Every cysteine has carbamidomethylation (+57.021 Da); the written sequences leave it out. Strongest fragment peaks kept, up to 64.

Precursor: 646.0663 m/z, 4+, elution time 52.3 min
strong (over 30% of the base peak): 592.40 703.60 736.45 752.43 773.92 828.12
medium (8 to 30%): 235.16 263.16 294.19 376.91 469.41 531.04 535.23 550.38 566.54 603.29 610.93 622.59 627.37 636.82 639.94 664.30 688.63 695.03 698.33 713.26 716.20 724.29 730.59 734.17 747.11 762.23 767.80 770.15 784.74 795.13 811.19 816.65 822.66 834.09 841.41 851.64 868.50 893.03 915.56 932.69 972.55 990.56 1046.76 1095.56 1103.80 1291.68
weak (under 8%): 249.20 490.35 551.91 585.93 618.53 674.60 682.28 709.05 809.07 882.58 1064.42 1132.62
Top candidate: VYINLDKDTKTGTCGYCGLQFK
ID confidence: secure, 99%
Modifications: only the fixed ones; Molecular formula: C113H177N29O36S2; Source protein: NADH dehydrogenase [ubiquinone] iron-sulfur protein 6, mitochondrial (NDUFS6, A0A6J0TWA4); Protein positions: 107-128; Organism: Pogona vitticeps; Neutral mass: 2580.236 Da; Stretches of unproven order: T9-T11, G12-T13, G18-Q20, F21-K22
Fragment ions: 235.16 a2, 263.16 b2, 294.19 y2, 376.91 y6^2, 490.35 b4, 535.23 y4 or y14-H2O^3, 592.40 y5, 603.29 b5, 610.93 b16^3, 664.30 b17^3, 698.33 y18^3, 736.45 y19^3, 752.43 y6, 773.92 y20^3, 811.19 y14^2, 828.12 y21^3, 834.09 b15^2, 868.50 y15^2, 915.56 y7 or b16^2, 932.69 y16^2, 972.55 y8, 1046.76 y18^2, 1103.80 y19^2, 1132.62 y9, 1291.68 b11

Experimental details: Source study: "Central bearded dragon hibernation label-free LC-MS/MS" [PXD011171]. Derived from Pogona vitticeps. The peptides result from digestion with trypsin. Instrument for these spectra: Orbitrap Fusion Lumos. MS2 resolution: low (0.5 m/z tolerance).